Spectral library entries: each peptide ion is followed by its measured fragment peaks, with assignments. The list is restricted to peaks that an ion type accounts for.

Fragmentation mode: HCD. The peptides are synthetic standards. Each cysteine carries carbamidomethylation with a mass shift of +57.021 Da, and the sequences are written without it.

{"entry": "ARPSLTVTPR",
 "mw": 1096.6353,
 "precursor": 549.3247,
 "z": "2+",
 "masses": [112.087, 157.096, 158.093, 175.119, 185.092, 211.119, 228.146, 255.145, 272.172, 280.166, 298.176, 354.214, 356.194, 373.219, 399.223, 413.744, 426.750, 435.756, 472.286, 505.295, 513.809, 525.313, 540.321, 573.335, 608.348, 626.364, 686.420, 697.440, 725.432, 773.454, 798.483, 808.469, 809.459, 826.480, 852.495, 870.505, 923.536],
 "heights": [3.95, 1.43, 2.85, 12.09, 3.07, 87.23, 50.75, 29.90, 10.40, 2.98, 2.05, 1.83, 5.41, 4.27, 2.41, 5.49, 3.20, 30.59, 4.31, 10.98, 5.82, 2.27, 26.57, 11.36, 2.56, 6.12, 8.00, 4.99, 10.97, 8.37, 6.70, 5.00, 1.72, 30.63, 3.91, 100.00, 1.58],
 "annotation": ["immonium R-NH3", "internal PS-CO", "y1-NH3", "y1", "internal PS", "b2-NH3", "b2", "y2-NH3", "y2", "internal PSL-H2O", "internal PSL", "b7-H2O(2+)", "y3-NH3", "y3", "internal PSLT", "b8(2+)", "y8-H2O(2+)", "y8(2+)", "y4", "y9-NH3(2+)", "y9(2+)", "b5", "p-H2O(2+)", "y5", "b6-H2O", "b6", "y6", "a7", "b7", "y7", "a8", "b8-H2O", "b8-NH3", "b8", "y8-H2O", "y8", "b9"]}
Estimated confidence: near certain, 99%

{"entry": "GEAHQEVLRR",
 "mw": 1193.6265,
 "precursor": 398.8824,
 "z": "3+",
 "masses": [110.071, 112.087, 159.076, 175.119, 187.071, 209.103, 272.188, 313.183, 336.861, 392.228, 392.883, 393.209, 400.741, 460.756, 469.269, 496.277, 504.788],
 "heights": [7.06, 4.50, 20.41, 14.33, 27.86, 7.09, 7.93, 34.82, 63.01, 10.79, 6.78, 7.33, 37.88, 4.35, 55.41, 7.19, 100.00],
 "annotation": ["immonium H", "immonium R-NH3", "a2", "y1", "b2", "internal AH", "y4(2+)", "y7(3+)", "y8(3+)", "y6-NH3(2+)", "p-H2O(3+)", "p-NH3(3+)", "y6(2+)", "y7-NH3(2+)", "y7(2+)", "y8-NH3(2+)", "y8(2+)"]}
Estimated confidence: near certain, 99%

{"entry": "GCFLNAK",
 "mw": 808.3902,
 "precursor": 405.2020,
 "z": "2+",
 "masses": [120.081, 129.102, 130.086, 133.043, 147.113, 158.092, 186.087, 190.065, 200.139, 201.123, 218.059, 218.150, 228.134, 233.165, 261.159, 299.171, 315.166, 332.193, 365.128, 375.202, 421.192, 428.250, 445.277, 575.321, 592.345],
 "heights": [100.00, 43.65, 21.81, 11.00, 49.80, 17.90, 14.78, 31.93, 12.59, 3.38, 45.63, 75.83, 33.03, 67.63, 49.71, 12.02, 45.75, 87.21, 2.12, 45.48, 2.15, 9.81, 53.91, 4.55, 43.07],
 "annotation": ["immonium F", "y1-H2O", "y1-NH3", "immonium C(cam)", "y1", "internal NA-CO", "internal NA", "a2", "y2-H2O", "y2-NH3", "b2", "y2", "internal LN", "internal FL-CO", "internal FL", "internal LNA", "y3-NH3", "y3", "b3", "internal FLN", "internal CFL", "y4-NH3", "y4", "y5-NH3", "y5"]}
Estimated confidence: near certain, 99%

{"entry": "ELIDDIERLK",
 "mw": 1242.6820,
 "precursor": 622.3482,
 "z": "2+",
 "masses": [129.102, 130.086, 147.113, 199.181, 201.124, 215.139, 225.123, 227.175, 229.118, 243.134, 260.197, 329.716, 338.207, 344.145, 356.219, 387.229, 416.298, 444.743, 453.234, 457.228, 471.245, 473.188, 492.279, 501.285, 514.261, 527.332, 528.319, 545.341, 557.827, 568.261, 586.272, 613.343, 641.403, 658.424, 755.442, 756.428, 773.452, 870.467, 871.457, 888.479, 966.492, 983.551, 1001.562, 1069.585, 1079.575, 1097.583, 1114.644],
 "heights": [3.12, 2.81, 6.13, 4.17, 3.07, 72.22, 11.46, 1.64, 7.69, 53.03, 3.63, 1.93, 7.01, 8.99, 2.50, 7.10, 12.79, 10.85, 3.16, 1.26, 1.69, 1.68, 2.10, 35.86, 1.25, 2.16, 1.65, 20.87, 11.86, 4.38, 3.66, 52.64, 1.67, 29.20, 2.59, 2.64, 39.79, 8.18, 7.31, 100.00, 4.05, 3.79, 53.66, 1.63, 1.73, 2.88, 1.57],
 "annotation": ["y1-H2O", "y1-NH3", "y1", "internal LI-CO", "internal ID-CO", "a2", "b2-H2O", "internal LI", "internal ID", "b2", "y2", "y5(2+)", "b3-H2O", "internal IDD", "b3", "y6(2+)", "y3", "y7(2+)", "b4-H2O", "internal LIDD", "b4", "internal DDIE", "y8-H2O(2+)", "y8(2+)", "internal DIER", "y4-H2O", "y4-NH3", "y4", "y9(2+)", "b5-H2O", "b5", "p-H2O(2+)", "y5-NH3", "y5", "y6-H2O", "y6-NH3", "y6", "y7-H2O", "y7-NH3", "y7", "b8-H2O", "y8-H2O", "y8", "a9", "b9-H2O", "b9", "y9"]}
Estimated confidence: near certain, 99%